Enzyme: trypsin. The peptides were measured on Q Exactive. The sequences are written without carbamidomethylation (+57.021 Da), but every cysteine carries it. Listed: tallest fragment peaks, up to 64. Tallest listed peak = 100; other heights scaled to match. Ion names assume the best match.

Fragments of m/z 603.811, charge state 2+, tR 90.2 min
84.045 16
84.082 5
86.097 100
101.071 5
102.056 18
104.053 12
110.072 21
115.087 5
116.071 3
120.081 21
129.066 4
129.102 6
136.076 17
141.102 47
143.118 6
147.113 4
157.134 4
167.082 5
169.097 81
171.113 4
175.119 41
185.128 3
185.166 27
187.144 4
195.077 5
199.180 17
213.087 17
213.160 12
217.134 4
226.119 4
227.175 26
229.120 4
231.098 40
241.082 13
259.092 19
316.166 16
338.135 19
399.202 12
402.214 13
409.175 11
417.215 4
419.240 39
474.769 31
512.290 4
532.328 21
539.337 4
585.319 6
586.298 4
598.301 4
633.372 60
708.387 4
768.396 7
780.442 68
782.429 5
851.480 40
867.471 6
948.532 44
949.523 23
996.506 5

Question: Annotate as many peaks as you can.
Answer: {"175.119": "y1+", "419.240": "y3+", "532.328": "y4+", "633.372": "y5+", "780.442": "y6+", "851.480": "y7+", "948.532": "y8+", "474.769": "y8++", "259.092": "b2+", "402.214": "y3-NH3+", "241.082": "b2-H2O+", "338.135": "b3-H2O+", "409.175": "b4-H2O+", "102.056": "a1+", "231.098": "a2+", "141.102": "internal PA-CO", "169.097": "internal PA", "316.166": "internal PAF", "417.215": "internal PAFT", "84.045": "Imm-E-H2O", "86.097": "Imm-L/I", "120.081": "Imm-F"}

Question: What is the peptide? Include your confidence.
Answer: EEPAFTLPFR
How sure: 99%

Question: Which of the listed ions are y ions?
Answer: y1, y3, y4, y5, y6, y7 and y8.

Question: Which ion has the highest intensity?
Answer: Peak m/z 86.097 -> Imm-L/I: the immonium ion of leucine or isoleucine.